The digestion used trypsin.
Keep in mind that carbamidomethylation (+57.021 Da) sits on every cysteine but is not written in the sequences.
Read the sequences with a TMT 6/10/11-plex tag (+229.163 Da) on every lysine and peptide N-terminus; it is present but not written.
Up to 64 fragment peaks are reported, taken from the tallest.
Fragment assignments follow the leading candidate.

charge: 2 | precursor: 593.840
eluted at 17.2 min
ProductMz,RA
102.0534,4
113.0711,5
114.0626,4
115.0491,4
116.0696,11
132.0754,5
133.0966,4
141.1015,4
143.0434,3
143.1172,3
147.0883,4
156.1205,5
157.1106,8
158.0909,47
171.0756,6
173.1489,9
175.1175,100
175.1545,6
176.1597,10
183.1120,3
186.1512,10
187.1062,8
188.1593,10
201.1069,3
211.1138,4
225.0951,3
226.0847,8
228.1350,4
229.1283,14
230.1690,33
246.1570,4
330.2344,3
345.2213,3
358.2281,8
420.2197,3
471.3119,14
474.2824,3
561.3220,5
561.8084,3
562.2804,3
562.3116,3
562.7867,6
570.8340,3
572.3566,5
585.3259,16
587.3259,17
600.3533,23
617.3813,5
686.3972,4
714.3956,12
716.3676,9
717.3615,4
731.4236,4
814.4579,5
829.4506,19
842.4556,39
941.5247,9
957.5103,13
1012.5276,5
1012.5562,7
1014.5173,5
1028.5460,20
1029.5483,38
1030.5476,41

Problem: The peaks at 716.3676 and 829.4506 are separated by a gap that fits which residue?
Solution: Spacing 113.0830 -> leucine or isoleucine (L/I), residue mass 113.0841.

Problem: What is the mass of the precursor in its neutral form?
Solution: Result 1185.665 Da; calc: (m/z − 1.00728) × 2.

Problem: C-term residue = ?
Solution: R, arginine.

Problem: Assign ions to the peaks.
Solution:
y1	175.12
y2	246.16
y3	345.22
y5	587.33
y6	716.37
y7	829.45
b1	358.23
b2	471.31
b3	600.35
b4	714.40
b5	842.46
b6	941.52
b7	1012.56
y1-NH3	158.09
y2-NH3	229.13
a1	330.23
a3	572.36
a4	686.40
a5	814.46
parent-NH3 2+	585.33
int(QV)	228.14
Imm-E	102.05
intact tag	230.17

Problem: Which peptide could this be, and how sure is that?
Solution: QLENQVAR (very high, 99%)

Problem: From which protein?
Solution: Gamma-soluble NSF attachment protein (HaLaN_04261, A0A699YQY5, Haematococcus lacustris), residues 304 to 311 (shared; other genes: 1).